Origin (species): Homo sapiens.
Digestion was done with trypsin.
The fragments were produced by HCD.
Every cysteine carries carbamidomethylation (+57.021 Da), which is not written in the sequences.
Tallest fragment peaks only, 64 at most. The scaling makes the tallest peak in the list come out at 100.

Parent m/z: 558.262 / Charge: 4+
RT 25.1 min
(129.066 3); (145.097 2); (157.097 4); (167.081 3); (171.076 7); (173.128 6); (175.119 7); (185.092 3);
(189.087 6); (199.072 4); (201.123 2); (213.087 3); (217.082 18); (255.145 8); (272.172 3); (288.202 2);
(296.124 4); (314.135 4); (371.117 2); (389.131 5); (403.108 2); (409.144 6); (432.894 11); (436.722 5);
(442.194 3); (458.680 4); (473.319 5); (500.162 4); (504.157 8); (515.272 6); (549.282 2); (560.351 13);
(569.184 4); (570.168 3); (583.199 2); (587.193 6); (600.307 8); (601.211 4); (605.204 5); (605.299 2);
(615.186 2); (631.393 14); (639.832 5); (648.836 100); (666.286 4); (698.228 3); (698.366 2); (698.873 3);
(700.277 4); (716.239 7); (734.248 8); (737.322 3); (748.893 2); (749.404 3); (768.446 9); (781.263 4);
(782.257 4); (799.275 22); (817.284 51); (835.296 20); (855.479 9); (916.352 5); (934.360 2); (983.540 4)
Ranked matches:
#1 TDGDDTETVPSEQSHASGKLR (prob. 0.99)
Monoisotopic mass: 2229.0145 Da
Matched intensity: 77%
Cleavages seen: 16 of 20
From protein: Ribosome quality control complex subunit TCF25 (TCF25, Q9BQ70)
Location: 106-126
Organism: Homo sapiens
Measured neutral mass: 2229.019 Da
Annotation:
(129.066 3) "?"; (145.097 2) "?"; (157.097 4) "PS-28 internal"; (167.081 3) "PS-18 internal"; (171.076 7) "?"; (173.128 6) "TV-28 internal"; (175.119 7) "y1"; (185.092 3) "PS internal";
(189.087 6) "a2"; (199.072 4) "b2-18"; (201.123 2) "TV internal"; (213.087 3) "?"; (217.082 18) "b2"; (255.145 8) "?"; (272.172 3) "?"; (288.202 2) "y2";
(296.124 4) "PSE-18 internal"; (314.135 4) "PSE internal"; (371.117 2) "b4-18"; (389.131 5) "b4"; (403.108 2) "DGDD internal"; (409.144 6) "?"; (432.894 11) "y12^3+"; (436.722 5) "?";
(442.194 3) "PSEQ internal"; (458.680 4) "?"; (473.319 5) "y4"; (500.162 4) "?"; (504.157 8) "b5"; (515.272 6) "?"; (549.282 2) "?"; (560.351 13) "y5";
(569.184 4) "?"; (570.168 3) "?"; (583.199 2) "?"; (587.193 6) "b6-18"; (600.307 8) "y11^2+"; (601.211 4) "?"; (605.204 5) "b6"; (605.299 2) "?";
(615.186 2) "?"; (631.393 14) "y6"; (639.832 5) "y12-18^2+"; (648.836 100) "y12^2+"; (666.286 4) "PSEQSH internal"; (698.228 3) "?"; (698.366 2) "y13^2+"; (698.873 3) "y13^2+ isotope";
(700.277 4) "?"; (716.239 7) "b7-18"; (734.248 8) "b7"; (737.322 3) "?"; (748.893 2) "y14^2+"; (749.404 3) "?"; (768.446 9) "y7"; (781.263 4) "?";
(782.257 4) "?"; (799.275 22) "?"; (817.284 51) "b8-18"; (835.296 20) "b8"; (855.479 9) "y8"; (916.352 5) "b9-18"; (934.360 2) "b9"; (983.540 4) "y9"